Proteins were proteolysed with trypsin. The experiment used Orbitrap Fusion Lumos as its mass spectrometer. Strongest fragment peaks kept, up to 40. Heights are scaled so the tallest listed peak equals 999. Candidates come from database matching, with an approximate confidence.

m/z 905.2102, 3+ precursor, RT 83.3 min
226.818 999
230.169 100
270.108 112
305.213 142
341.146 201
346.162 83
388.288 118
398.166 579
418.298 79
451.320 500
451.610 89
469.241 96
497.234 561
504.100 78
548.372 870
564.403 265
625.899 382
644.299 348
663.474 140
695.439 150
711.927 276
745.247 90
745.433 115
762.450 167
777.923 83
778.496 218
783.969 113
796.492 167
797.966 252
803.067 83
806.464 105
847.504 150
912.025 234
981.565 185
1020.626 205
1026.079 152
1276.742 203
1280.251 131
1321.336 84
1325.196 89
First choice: [+304.2071]-AK[+304.2071]LTLN[+0.9840]GDTAVELDVLK[+304.2071]
Reliability: 0.95
PTMs: a TMTpro tag on the N-terminus, a TMTpro tag on K2, deamidation on N6 and a TMTpro tag on K17
Formula: C103[13C]21H212N22[15N]6O37
Mass error: -0.3 ppm
Matched intensity: 34%
Bond coverage: 10 of 16
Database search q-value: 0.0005
Explained peaks:
226.818 999 unassigned
230.169 100 unassigned
270.108 112 unassigned
305.213 142 tag ion
341.146 201 unassigned
346.162 83 unassigned
388.288 118 unassigned
398.166 579 unassigned
418.298 79 unassigned
451.320 500 y1
451.610 89 unassigned
469.241 96 unassigned
497.234 561 unassigned
504.100 78 unassigned
548.372 870 unassigned
564.403 265 y2
625.899 382 b6++
644.299 348 unassigned
663.474 140 y3
695.439 150 unassigned
711.927 276 b8++
745.247 90 unassigned
745.433 115 unassigned
762.450 167 b9++
777.923 83 unassigned
778.496 218 y4
783.969 113 unassigned
796.492 167 unassigned
797.966 252 b10++
803.067 83 unassigned
806.464 105 unassigned
847.504 150 b11++
912.025 234 b12++
981.565 185 unassigned
1020.626 205 y6
1026.079 152 b14++
1276.742 203 unassigned
1280.251 131 unassigned
1321.336 84 unassigned
1325.196 89 unassigned